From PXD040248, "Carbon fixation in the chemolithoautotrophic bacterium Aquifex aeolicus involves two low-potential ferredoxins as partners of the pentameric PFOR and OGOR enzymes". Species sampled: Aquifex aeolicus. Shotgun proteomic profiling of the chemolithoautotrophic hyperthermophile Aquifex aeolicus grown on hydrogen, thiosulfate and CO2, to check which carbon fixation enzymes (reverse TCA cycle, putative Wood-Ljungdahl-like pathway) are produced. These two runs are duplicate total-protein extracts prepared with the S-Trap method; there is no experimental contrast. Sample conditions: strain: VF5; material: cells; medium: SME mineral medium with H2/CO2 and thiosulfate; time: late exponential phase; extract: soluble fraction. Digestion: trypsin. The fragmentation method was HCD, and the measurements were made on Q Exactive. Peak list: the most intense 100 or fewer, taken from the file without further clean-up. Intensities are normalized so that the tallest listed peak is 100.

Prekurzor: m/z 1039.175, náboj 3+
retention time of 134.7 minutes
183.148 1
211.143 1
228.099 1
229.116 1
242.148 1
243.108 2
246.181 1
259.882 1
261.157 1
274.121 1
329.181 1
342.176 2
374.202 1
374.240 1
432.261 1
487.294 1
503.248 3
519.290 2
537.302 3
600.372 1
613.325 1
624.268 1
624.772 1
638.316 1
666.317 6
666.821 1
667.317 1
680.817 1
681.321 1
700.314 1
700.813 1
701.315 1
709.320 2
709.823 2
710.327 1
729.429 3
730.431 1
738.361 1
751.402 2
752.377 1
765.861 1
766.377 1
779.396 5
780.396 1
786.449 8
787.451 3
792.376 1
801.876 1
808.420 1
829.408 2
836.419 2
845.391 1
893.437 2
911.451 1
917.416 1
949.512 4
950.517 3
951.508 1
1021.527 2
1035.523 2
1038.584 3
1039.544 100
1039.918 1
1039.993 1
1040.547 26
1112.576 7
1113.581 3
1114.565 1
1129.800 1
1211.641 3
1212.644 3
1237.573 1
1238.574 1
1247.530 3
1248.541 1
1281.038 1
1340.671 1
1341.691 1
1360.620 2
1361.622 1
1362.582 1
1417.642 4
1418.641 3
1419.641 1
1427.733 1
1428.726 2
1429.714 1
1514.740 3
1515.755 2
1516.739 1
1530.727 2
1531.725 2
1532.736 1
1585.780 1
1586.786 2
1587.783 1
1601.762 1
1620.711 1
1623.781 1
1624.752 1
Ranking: {"TMYSHPSLSENIGIASSEVYYGPISWVK": "firm"}
PTMs: none
Elemental formula: C142H211N33O44S
Monoisotopic mass: 3114.5008 Da
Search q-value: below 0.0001
Taxon: Aquifex aeolicus
Assigned peaks:
246.181: y_2
432.261: y_3
519.290: y_4
729.429: y_6
786.449: y_7
949.512: y_8
1112.576: y_9
1211.641: y_10
1340.671: y_11
1427.733: y_12
1514.740: y_13
1585.780: y_14
917.416: b_8
1247.530: b_11
624.268: b_11²⁺
1360.620: b_12
680.817: b_12²⁺
1417.642: b_13
709.320: b_13²⁺
1530.727: b_14
765.861: b_14²⁺
1601.762: b_15
700.314: b_13-H2O²⁺
700.813: b_13-NH3²⁺
792.376: b_15-H2O²⁺
183.148: internal-PI-CO
211.143: internal-PI
229.116: internal-EV
242.148: internal-GIA
329.181: internal-GIAS
624.772: b_11²⁺ iso1
681.321: b_12²⁺ iso1
701.315: b_13-NH3²⁺ iso1
709.823: b_13²⁺ iso1
710.327: b_13²⁺ iso2
730.431: y_6 iso1
787.451: y_7 iso1
950.517: y_8 iso1
1113.581: y_9 iso1
1212.644: y_10 iso1
1248.541: b_11 iso1
1361.622: b_12 iso1
1418.641: b_13 iso1
1419.641: b_13 iso2
1428.726: y_12 iso1
1515.755: y_13 iso1
1531.725: b_14 iso1
1532.736: b_14 iso2
1586.786: y_14 iso1
1587.783: y_14 iso2